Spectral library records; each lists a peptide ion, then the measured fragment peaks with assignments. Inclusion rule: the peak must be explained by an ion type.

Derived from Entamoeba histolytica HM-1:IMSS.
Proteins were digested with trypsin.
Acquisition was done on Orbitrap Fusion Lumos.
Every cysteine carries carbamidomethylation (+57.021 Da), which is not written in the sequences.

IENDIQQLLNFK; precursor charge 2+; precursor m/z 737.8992
215.14   100 = a2+, 243.13   80 = b2+
408.22   51 = y3+, 521.31   39 = y4+
472.20   38 = b4+, 294.18   31 = y2+
890.51   30 = y7+, 873.49   30 = y7-NH3+
634.39   27 = y5+, 230.08   25 = int(ND)
762.45   22 = y6+, 359.12   20 = int(END)
343.16   17 = int(NDI), 745.43   14 = y6-NH3+
1003.59   13 = y8+, 391.20   13 = y3-NH3+
341.11   12 = int(END-H2O), 257.12   12 = int(QQ)
357.18   12 = b3+, 242.15   11 = int(IQ)
226.08   11 = int(EN-H2O), 454.19   10 = b4-H2O+
370.21   10 = int(IQQ), 1232.66   9 = y10+
244.09   8 = int(EN), 1118.62   7 = y9+
557.29   7 = a5+, 228.13   7 = int(LN)
585.29   7 = b5+
Confidence: 0.99

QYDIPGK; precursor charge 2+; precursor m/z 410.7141
301.19   100 = y3+, 86.10   57 = L/I immonium
204.13   28 = y2+, 401.71   25 = precursor-H2O++
129.10   23 = y1-H2O+, 147.11   22 = y1+
389.15   22 = b3-H2O+, 502.23   18 = b4-H2O+
130.09   16 = y1-NH3+, 136.08   14 = Y immonium
529.30   10 = y5+, 101.07   10 = a1+
275.10   10 = b2-NH3+, 201.12   9 = int(DI-CO)
390.13   8 = b3-NH3+, 414.27   7 = y4+
264.13   5 = a2+, 186.12   5 = y2-H2O+
656.30   5 = b6-H2O+, 155.08   4 = int(PG)
283.18   4 = y3-H2O+, 274.12   4 = b2-H2O+
88.04   3 = D immonium, 229.12   2 = int(DI)
692.36   2 = y6+, 599.28   2 = b5-H2O+
279.10   2 = int(YD), 292.13   2 = b2+
674.31   2 = b6+, 187.11   1 = y2-NH3+
Confidence: 0.99